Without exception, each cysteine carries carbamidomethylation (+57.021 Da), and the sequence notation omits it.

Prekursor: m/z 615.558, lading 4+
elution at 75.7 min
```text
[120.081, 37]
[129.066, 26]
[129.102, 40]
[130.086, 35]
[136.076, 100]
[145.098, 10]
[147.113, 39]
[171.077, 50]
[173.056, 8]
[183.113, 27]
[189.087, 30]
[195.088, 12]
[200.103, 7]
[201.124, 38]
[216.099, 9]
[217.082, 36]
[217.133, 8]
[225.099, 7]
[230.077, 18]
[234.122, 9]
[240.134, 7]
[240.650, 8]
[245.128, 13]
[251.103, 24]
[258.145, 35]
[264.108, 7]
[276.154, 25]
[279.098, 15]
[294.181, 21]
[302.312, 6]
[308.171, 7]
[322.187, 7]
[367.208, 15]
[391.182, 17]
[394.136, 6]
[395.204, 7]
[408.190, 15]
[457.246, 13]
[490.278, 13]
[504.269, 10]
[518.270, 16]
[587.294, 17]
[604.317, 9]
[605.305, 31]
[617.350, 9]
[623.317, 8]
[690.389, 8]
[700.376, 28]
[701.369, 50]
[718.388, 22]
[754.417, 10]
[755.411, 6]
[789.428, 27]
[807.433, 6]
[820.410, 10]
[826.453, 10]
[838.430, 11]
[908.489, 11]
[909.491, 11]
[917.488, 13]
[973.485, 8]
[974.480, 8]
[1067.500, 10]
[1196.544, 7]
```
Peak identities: 120.081 (F immonium); 129.102 (y1-H2O); 130.086 (y1-NH3); 136.076 (Y immonium); 147.113 (y1); 195.088 (GH internal); 200.103 (AQ internal); 201.124 (a2); 216.099 (NT internal); 217.133 (PF-CO internal); 225.099 (HS internal); 230.077 (ND internal); 245.128 (PF internal); 294.181 (y2); 308.171 (LGH internal); 395.204 (LGHS internal); 408.190 (PFY internal); 457.246 (y3); 518.270 (b5-H2O); 587.294 (y4-NH3); 604.317 (y4); 605.305 (b6-H2O); 623.317 (b6); 701.369 (y5); 718.388 (b7-H2O); 789.428 (b8-H2O); 807.433 (b8); 820.410 (prec 3+); 838.430 (y6); 917.488 (b9-H2O); 1067.500 (y8); 1196.544 (y9)
Peptide matches:
#1 EVLGHSIAQLNTENDHPFYFK (90%)
PTMs: none; Calculated mass: 2458.1917 Da; Matched intensity: 57%; Source protein: HMW kininogen-II (Kng2, Q6S9I3); Protein positions: 279-299

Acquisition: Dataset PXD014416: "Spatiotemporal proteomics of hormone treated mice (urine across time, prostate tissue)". Species sampled: Mus musculus. Recorded for this sample: material: urine; treatment: untreated (before hormone pellet); time: 0 weeks. Digestion: trypsin. For these measurements the instrument was Q Exactive and fragmentation was done by HCD.